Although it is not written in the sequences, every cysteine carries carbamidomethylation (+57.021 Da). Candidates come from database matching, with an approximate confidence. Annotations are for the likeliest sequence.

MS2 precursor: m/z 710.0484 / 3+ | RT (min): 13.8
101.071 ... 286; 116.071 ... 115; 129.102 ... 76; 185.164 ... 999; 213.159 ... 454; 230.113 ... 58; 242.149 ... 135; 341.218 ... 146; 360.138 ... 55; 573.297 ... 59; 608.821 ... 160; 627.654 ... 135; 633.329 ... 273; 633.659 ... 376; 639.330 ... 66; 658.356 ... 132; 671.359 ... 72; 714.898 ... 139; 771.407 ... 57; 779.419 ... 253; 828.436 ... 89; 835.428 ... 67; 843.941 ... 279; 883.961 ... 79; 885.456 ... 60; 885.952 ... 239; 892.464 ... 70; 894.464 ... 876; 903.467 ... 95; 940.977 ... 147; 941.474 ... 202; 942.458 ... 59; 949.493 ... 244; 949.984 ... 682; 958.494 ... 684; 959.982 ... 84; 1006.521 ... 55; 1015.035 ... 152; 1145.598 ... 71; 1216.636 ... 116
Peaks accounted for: 903.467 = y7 | 1145.598 = y9 +NK | 573.297 = y9++ | 1216.636 = y10 +A | 608.821 = y10++ | 658.356 = y11++ +V | 714.898 = y12++ +L | 779.419 = y13++ +E | 843.941 = y14++ +E | 894.464 = y15++ +T | 958.494 = y16++ +Q | 639.330 = y16+++ | 1015.035 = y17++ +L | 213.159 = b2 +VL | 341.218 = b3 +Q | 885.456 = y7-H2O | 835.428 = y14-NH3++ | 885.952 = y15-NH3++ | 949.493 = y16-H2O++ | 949.984 = y16-NH3++ | 1006.521 = y17-NH3++ | 185.164 = a2 | 230.113 = internal QT | 242.149 = internal LQ | 360.138 = internal TEE | 101.071 = imm(Q)
Call: VLQTEELVANKQQRETKN
Estimated confidence: near certain, 99%
Precursor mass error: -2.4 ppm | Explained intensity: 78% | Protein match: Semenogelin-1 (SEMG1, P04279) | Organism: Homo sapiens | Neutral mass: 2127.123 Da | Order not fixed by the main ion series: N10-K11, Q12-N18

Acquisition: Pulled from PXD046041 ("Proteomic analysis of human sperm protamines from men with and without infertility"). Organism: Homo sapiens. The study assesses protamine isoforms and post-translational modifications in human sperm to find how they differ in infertile men with reduced sperm motility or low sperm count. Sperm from fertile normozoospermic men, infertile asthenozoospermic men and infertile oligoasthenoteratozoospermic men were analysed by top-down and bottom-up LC-MS. These bottom-up runs digest gel-isolated protamine bands with trypsin, chymotrypsin or elastase. Sample details: material: sperm; extract: acid-extracted protamines, gel bands of protamine 1 and 2. Enzyme used for proteolysis: chymotrypsin. Spectrometer: Orbitrap Fusion Lumos.